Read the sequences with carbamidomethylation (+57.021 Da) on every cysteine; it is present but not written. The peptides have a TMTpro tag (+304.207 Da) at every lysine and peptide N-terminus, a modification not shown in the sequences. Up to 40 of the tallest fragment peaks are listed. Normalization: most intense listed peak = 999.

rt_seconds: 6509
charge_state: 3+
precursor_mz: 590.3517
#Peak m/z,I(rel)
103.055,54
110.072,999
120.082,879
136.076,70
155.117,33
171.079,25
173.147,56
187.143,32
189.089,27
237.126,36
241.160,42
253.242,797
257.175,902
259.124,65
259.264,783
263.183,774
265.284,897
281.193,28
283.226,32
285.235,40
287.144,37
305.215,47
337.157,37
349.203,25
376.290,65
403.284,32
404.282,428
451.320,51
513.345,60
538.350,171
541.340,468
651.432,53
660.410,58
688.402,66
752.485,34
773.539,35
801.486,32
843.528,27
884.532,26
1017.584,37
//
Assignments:
ion	m/z
y1	451.320
y2	538.350
y3	651.432
y4	752.485
b1	404.282
b2	541.340
b3	688.402
b4	801.486
b6	1017.584
b5-H2O	884.532
a1	376.290
a2	513.345
a3	660.410
imm(H)	110.072
imm(F)	120.082
cleaved tag	305.215
Hits:
1. VHFITDTLSK, probability 99%
PTMs: only the fixed ones; Chemical formula: C69[13C]14H135N15[15N]4O22; Calculated monoisotopic mass: 1768.0380 Da; Bonds covered: 8 of 9; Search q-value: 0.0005; Observed mass: 1768.033 Da; Order not shown by the fragments: T5-D6

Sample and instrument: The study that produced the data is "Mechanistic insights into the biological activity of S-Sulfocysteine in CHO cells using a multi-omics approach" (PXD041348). The sample comes from Cricetulus griseus. Experimental condition: run type: fraction series; strain: CHO-K1 GS; material: cells; extract: tryptic peptides, high pH reversed-phase fraction; fraction: fraction 4. Enzyme: trypsin. The spectra were recorded on timsTOF Pro.